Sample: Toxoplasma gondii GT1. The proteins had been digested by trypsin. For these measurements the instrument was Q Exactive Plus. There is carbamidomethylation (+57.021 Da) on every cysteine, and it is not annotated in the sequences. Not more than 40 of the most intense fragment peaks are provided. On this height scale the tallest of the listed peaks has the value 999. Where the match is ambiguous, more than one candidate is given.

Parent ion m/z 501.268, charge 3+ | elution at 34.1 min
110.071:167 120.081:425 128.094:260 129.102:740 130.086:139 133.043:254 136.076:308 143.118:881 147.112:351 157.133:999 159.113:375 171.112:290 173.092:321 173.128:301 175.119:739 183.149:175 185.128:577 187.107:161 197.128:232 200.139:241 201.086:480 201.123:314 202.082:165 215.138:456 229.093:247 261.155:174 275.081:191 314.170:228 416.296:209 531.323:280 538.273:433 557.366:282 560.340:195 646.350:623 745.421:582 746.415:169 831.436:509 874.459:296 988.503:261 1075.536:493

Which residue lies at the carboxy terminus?
R = arginine.

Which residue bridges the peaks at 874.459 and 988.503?
Difference 114.044, in line with asparagine (N) (residue mass 114.043).

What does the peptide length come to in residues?
Peptide length = 13 residues.

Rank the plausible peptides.
IAELSNEVDDLKR (near certain)

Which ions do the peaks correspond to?
ion	m/z
a2	157.13
internal AE-28	173.09
internal LS-28	173.13
y1	175.12
b2	185.13
y3-17^2	200.14
internal AE	201.09
internal LS	201.12
internal SN	202.08
b3	314.17
y3	416.30
y4	531.32
y9^2	538.27
y5	646.35
y6	745.42
y7	874.46
y8	988.50
y9	1075.54

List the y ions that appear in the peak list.
y1, y3, y4, y5, y6, y7, y8 and y9.

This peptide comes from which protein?
Hook C-terminal domain-containing protein (TGGT1_289100, S7UPM2), residues 477 to 489.